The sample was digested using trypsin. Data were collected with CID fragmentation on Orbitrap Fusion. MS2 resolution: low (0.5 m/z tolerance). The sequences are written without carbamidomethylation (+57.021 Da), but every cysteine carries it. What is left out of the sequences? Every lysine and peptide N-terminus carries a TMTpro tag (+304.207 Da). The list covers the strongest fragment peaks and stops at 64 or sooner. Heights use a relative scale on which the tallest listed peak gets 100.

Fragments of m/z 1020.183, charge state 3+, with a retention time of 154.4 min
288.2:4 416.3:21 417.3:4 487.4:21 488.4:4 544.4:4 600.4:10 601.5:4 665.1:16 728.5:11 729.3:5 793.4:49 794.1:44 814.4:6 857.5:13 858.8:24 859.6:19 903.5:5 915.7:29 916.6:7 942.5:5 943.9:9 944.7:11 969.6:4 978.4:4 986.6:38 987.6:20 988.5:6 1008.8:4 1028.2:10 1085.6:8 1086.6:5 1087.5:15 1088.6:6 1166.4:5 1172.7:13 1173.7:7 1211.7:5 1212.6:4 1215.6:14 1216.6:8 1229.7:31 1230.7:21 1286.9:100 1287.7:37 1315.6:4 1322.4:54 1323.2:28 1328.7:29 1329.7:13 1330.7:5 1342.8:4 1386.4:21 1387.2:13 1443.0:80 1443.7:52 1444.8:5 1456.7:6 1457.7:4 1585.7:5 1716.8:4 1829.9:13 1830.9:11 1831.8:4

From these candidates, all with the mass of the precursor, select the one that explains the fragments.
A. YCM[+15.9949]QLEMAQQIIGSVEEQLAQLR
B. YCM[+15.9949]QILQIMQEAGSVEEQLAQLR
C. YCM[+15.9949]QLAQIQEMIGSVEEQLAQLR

C, i.e. YCM[+15.9949]QLAQIQEMIGSVEEQLAQLR.

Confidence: confident
Labelled peaks: 288.2: y2, 416.3: y3, 417.3: y3 13C, 487.4: y4, 488.4: y4 13C, 544.4: b6++, 600.4: y5, 601.5: y5 13C, 665.1: b8++, 728.5: y6, 729.3: y6 13C, 857.5: y7, 858.8: b11++, 903.5: b4, 915.7: b12++, 943.9: b13++, 969.6: y8-NH3, 986.6: y8, 1028.2: b15-H2O++, 1085.6: y9, 1086.6: y9 13C, 1087.5: b6, 1088.6: b6 13C, 1172.7: y10, 1173.7: y10 13C, 1211.7: y11-H2O, 1215.6: b7, 1216.6: b7 13C, 1229.7: y11, 1230.7: y11 13C, 1286.9: b19++, 1322.4: b20++, 1328.7: b8, 1329.7: b8 13C, 1342.8: y12, 1386.4: b21++, 1443.0: b22++, 1456.7: b9, 1457.7: b9 13C, 1585.7: b10, 1716.8: b11, 1829.9: b12, 1830.9: b12 13C